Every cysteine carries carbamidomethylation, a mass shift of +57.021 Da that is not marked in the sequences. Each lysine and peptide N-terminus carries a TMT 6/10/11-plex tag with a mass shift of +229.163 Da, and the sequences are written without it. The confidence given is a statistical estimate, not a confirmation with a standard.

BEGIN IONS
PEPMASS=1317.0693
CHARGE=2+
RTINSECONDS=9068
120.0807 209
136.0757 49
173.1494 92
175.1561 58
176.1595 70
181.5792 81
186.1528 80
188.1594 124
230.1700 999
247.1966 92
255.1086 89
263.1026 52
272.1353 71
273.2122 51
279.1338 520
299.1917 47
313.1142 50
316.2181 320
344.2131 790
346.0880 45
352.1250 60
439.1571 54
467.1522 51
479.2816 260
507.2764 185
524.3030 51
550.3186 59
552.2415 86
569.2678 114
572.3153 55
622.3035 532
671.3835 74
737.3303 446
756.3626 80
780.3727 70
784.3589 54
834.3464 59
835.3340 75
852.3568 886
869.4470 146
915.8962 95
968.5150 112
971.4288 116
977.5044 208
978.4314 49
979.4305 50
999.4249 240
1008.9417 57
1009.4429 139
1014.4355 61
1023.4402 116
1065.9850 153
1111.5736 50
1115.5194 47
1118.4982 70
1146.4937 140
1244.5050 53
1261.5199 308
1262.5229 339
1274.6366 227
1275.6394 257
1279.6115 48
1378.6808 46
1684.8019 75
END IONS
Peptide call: NYDDDFFDLS[Phospho]DRDQSIVPY (confidence 98%)
Chemical formula: C111[13C]4H163N25[15N]O43P | Matched intensity: 73%
Peaks accounted for: y2 at 279.1338, y8 at 977.5044, b1 at 344.2131, b2 at 507.2764, b3 at 622.3035, b4 at 737.3303, b5 at 852.3568, b6 at 999.4249, b7 at 1146.4937, b8 at 1261.5199, y11-H3PO4 at 1274.6366, b5-H2O at 834.3464, b5-NH3 at 835.3340, b8-NH3 at 1244.5050, b14-H3PO4 2+ at 979.4305, a1 at 316.2181, a2 at 479.2816, a6 at 971.4288, a7 at 1118.4982, int(DF) at 263.1026, int(DR) at 272.1353, int(DDD) at 346.0880, F immonium at 120.0807, Y immonium at 136.0757, cleaved tag at 230.1700, b8 iso1 at 1262.5229, y11-H3PO4 iso1 at 1275.6394

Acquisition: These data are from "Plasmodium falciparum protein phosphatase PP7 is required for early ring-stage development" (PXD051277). Taxonomy: Plasmodium falciparum 3D7. Experimental condition: strain: 3D7 DiCre PP7-HA:loxP; material: schizonts (saponin-lysed parasite pellet); medium: RPMI 1640 with Albumax II in human erythrocytes; extract: SMOAC phosphopeptide enrichment, basic reversed-phase fractionation; tmt channels: vehicle (DMSO) vs rapamycin-induced PP7 disruption, 5 each; fraction: fraction 4. Protein digestion was performed with trypsin. MS2 spectra: HCD, acquired on Orbitrap Eclipse.